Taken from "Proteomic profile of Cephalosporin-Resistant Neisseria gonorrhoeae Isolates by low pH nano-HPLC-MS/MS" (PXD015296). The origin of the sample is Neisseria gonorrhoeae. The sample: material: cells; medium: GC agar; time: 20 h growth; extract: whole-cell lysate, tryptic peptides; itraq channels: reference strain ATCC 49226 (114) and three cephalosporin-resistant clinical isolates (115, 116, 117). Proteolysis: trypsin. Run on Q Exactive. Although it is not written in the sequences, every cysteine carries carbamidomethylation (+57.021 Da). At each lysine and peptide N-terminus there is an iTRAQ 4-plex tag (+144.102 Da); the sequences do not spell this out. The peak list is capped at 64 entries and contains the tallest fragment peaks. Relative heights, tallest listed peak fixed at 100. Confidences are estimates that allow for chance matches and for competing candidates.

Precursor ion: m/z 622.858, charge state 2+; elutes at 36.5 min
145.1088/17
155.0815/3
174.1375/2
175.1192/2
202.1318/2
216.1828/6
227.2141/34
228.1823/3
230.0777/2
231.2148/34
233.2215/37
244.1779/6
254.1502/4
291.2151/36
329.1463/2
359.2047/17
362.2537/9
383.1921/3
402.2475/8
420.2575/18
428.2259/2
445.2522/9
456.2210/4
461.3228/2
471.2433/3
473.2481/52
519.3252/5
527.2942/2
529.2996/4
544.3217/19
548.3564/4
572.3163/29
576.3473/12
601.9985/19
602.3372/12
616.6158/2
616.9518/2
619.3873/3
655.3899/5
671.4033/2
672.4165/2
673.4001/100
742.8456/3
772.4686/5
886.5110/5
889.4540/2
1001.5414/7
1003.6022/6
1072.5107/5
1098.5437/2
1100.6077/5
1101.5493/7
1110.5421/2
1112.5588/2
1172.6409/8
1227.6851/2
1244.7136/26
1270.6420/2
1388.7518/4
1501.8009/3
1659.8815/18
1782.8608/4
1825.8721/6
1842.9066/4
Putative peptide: VDNVPGVEK
Chance of being right: 99%
Not ruled out: none in contention
PTMs: only the fixed ones
Chemical formula: C49[13C]6H93N13[15N]2O17
Monoisotopic mass: 1243.7016 Da
Cleavages seen: 8 of 8
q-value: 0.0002
Order not fixed by the main ion series: none
Assignments: y5 (673.4001), b3 (473.2481), y1 (291.2151), b4 (572.3163), precursor (1244.7136), a4 (544.3217), y2 (420.2575), whole tag (145.1088), b2 (359.2047), y4 (576.3473), a3 (445.2522), y2-H2O (402.2475), y8 (1001.5414), a1 (216.1828), b1 (244.1779), y6 (772.4686), y3 (519.3252), y5-H2O (655.3899), y7 (886.5110), b3-NH3 (456.2210), int(VPG) (254.1502), int(PG) (155.0815), int(PGVE) (383.1921), int(DNV) (329.1463), int(DN) (230.0777)
Probable co-eluting peptide: GTSM(ox)VNDRDLASVAK, charge 3, m/z 623.33; its peaks: y2 (362.2537), y3 (461.3228), y4 (548.3564), y5 (619.3873), y8 (1003.6022)